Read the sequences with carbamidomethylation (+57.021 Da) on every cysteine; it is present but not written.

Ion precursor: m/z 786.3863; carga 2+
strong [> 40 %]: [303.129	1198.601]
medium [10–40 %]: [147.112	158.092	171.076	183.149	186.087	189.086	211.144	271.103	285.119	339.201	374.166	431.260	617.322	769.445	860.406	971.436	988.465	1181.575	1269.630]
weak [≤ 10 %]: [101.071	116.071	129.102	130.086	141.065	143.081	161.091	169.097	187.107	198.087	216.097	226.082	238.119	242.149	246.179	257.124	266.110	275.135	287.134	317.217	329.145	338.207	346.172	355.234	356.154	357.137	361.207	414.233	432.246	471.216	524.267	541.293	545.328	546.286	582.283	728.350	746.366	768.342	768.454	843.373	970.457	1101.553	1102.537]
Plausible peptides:
1) STNAPIQNEADNGLK (99%)
PTMs: none | Calculated monoisotopic mass: 1570.7587 Da | Error: -0.4 ppm | Measured neutral mass: 1570.758 Da
Assigned peaks: 101.071 Q immonium, 129.102 y1-H2O, 130.086 y1-NH3, 147.112 y1, 158.092 NA-CO internal, 161.091 a2, 169.097 AP internal, 171.076 b2-H2O, 183.149 PI-CO internal, 186.087 NA internal, 189.086 b2, 198.087 TN-H2O internal, 211.144 PI internal, 216.097 TN internal, 242.149 IQ internal, 275.135 a3, 285.119 b3-H2O, 287.134 TNA internal, 303.129 b3, 317.217 y3, 339.201 PIQ internal, 346.172 a4, 356.154 b4-H2O, 357.137 b4-NH3, 374.166 b4, 414.233 y4-NH3, 431.260 y4, 471.216 b5, 546.286 y5, 582.283 PIQNE internal, 617.322 y6, 728.350 y7-H2O, 746.366 y7, 843.373 y8-NH3, 860.406 y8, 970.457 y9-H2O, 971.436 y9-NH3, 988.465 y9, 1101.553 y10, 1181.575 y11-NH3, 1198.601 y11, 1269.630 y12

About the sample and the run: Enzyme: trypsin. Measurements were performed with Q Exactive as the instrument. Peaks come from MaxQuant's processed lists, in which most multiply charged fragments are given as 1+.